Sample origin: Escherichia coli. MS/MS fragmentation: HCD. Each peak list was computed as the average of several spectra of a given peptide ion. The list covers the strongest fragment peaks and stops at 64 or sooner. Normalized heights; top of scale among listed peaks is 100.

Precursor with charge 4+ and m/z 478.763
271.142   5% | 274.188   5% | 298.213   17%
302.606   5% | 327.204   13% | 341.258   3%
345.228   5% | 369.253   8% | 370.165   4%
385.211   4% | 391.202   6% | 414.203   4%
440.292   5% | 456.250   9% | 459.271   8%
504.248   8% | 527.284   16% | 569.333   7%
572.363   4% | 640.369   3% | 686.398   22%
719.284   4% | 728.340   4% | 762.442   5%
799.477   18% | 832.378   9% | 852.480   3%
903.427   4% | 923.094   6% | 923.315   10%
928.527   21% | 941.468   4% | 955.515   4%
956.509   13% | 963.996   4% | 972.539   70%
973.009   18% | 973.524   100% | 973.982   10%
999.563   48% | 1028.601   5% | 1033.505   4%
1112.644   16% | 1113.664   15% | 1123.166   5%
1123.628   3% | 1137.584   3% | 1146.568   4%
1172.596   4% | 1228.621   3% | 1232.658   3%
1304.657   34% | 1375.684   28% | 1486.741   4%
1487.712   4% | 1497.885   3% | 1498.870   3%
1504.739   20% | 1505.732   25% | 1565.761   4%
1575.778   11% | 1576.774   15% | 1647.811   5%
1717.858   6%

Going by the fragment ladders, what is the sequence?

The precursor ion (m/z 478.763, charge 4+) has a neutral mass of 1911.023 Da.

Beginning at water plus a proton (19.018), read the y ions from the C-terminus:
y2 274.188: +255.170 = tentatively R + V, order unknown
y3 345.228: +71.040 = A
y4 459.271: +114.043 = N
y5 572.363: +113.092 = L/I
y6 686.398: +114.035 = N
y7 799.477: +113.079 = L/I
y8 928.527: +129.050 = E
y9 999.563: +71.036 = A
y10 1112.644: +113.081 = L/I
Taking the last y ion from MH+ leaves 799.39 = an unread stretch

Start at 1.007 (a proton) and follow the b series from the N-terminus:
b 298.213: +297.206 = an unread stretch
b 369.253: +71.040 = A
b 440.292: +71.039 = A
b 569.333: +129.041 = E
b 640.369: +71.036 = A

Given the precursor mass, the b ion at 640.369 and the y ion at 1112.644 break bonds that are 160.02 apart: tentatively C + G, order unknown

Reading, N- to C-terminus: <297.206>AAEA<160.02>LAELNLNA<255.170> (unresolved stretches are given as masses). Each L may be isoleucine.

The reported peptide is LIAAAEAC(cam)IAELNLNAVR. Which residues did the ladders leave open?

LIA weighs 297.205, for the gap of 297.206.
C(cam) weighs 160.031, for the gap of 160.02.
VR weighs 255.170, for the gap of 255.170.
The whole peptide comes to 1911.025 Da, against 1911.023 measured.

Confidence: 99%
Fragment assignments:
y2: 274.188
b3: 298.213
int IAAA: 327.204
a4: 341.258
y3: 345.228
b4: 369.253
b5: 440.292
y8-NH3 2+: 456.250
y4: 459.271
b6: 569.333
y5: 572.363
b7: 640.369
y6: 686.398
y7: 799.477
y8: 928.527
y9: 999.563
y10: 1112.644
y10 isotope: 1113.664